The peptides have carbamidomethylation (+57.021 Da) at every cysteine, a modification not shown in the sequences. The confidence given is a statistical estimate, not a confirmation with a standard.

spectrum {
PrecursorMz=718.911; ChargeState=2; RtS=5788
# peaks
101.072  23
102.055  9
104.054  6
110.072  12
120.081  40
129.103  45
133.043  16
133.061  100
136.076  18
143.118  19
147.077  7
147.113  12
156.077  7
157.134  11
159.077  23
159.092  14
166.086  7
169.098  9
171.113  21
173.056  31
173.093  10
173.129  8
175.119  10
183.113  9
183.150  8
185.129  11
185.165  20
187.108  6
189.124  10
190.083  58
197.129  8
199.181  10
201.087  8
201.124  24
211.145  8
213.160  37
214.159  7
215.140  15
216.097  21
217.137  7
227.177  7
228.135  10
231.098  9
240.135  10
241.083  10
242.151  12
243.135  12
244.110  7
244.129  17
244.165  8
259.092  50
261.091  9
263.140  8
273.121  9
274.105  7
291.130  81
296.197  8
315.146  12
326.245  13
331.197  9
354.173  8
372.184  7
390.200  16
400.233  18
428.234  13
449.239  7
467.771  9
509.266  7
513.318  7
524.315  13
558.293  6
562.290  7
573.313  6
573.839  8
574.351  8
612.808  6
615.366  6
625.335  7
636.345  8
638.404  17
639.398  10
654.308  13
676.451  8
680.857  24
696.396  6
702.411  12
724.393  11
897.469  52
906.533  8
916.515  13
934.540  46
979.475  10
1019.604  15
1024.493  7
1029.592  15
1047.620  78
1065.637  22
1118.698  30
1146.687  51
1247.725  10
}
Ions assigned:
133.06 y1
190.08 y2
291.13 y3
390.20 y4
1065.64 y10
259.09 b2
625.34 b5
724.39 b6
934.54 b8
467.77 b8 2+
1047.62 b9
524.32 b9 2+
1146.69 b10
573.84 b10 2+
1247.73 b11
173.06 y2-NH3
273.12 y3-H2O
274.11 y3-NH3
696.40 y7-NH3
241.08 b2-H2O
916.52 b8-H2O
615.37 b11-H2O 2+
102.06 a1
231.10 a2
1118.70 a10
159.08 TG internal
173.13 VT-CO internal
183.11 VT-H2O internal
183.15 IP-CO internal
185.17 IV-CO internal
197.13 VP internal
199.18 II-CO internal
201.12 VT internal
211.15 IP internal
213.16 IV internal
215.14 EI-CO internal
227.18 II internal
243.14 EI internal
326.25 IIV internal
676.45 PRVPII internal
Peptide: EEIPRVPIIVTGN (prob. 99%)
Monoisotopic mass: 1435.8035 Da; Explained intensity: 54%; Termini: one end was not made by the enzyme; Order not shown by the fragments: P4-R5, P7-I8

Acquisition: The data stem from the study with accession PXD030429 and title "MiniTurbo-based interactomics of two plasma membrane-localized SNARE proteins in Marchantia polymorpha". The sample derives from Marchantia polymorpha. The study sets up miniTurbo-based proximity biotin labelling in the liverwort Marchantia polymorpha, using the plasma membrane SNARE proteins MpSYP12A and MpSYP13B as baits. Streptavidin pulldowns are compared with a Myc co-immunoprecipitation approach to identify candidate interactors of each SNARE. The proteins underwent trypsin digestion. The peptide ions were fragmented by HCD; the mass spectrometer was Q Exactive.